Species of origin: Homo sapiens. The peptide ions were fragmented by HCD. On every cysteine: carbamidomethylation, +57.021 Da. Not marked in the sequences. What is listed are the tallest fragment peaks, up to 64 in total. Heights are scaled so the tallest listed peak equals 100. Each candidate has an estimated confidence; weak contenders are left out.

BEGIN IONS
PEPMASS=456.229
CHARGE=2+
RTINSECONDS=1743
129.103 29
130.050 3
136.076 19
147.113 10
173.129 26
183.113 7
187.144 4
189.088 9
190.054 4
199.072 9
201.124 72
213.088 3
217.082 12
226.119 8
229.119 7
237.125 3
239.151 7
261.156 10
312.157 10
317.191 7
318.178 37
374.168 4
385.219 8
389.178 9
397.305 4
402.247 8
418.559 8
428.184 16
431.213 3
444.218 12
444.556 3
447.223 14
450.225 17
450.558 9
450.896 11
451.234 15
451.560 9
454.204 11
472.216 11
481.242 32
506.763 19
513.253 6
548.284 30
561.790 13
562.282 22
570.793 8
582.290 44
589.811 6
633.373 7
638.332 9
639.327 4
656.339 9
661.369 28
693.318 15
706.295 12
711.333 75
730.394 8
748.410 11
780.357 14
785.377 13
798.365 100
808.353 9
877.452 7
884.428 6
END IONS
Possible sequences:
1. LSETYGNK - 0.99
Mods: none
Theoretical neutral mass: 910.4396 Da
Explained intensity: 56%
Bonds covered: 7 of 7
Protein match: Transcription factor EB (TFEB, P19484)
Residues: 96-103
Taxon: Homo sapiens
Order not shown by the fragments: none
Assigned peaks: 129.103 (y1-H2O), 136.076 (imm(Y)), 147.113 (y1), 173.129 (a2), 183.113 (b2-H2O), 189.088 (int(SE-CO)), 199.072 (int(SE-H2O)), 201.124 (b2), 217.082 (int(SE)), 261.156 (y2), 312.157 (b3-H2O), 318.178 (y3), 431.213 (b4), 447.223 (prec-H2O++), 481.242 (y4), 582.290 (y5), 693.318 (y6-H2O), 711.333 (y6), 780.357 (y7-H2O), 798.365 (y7)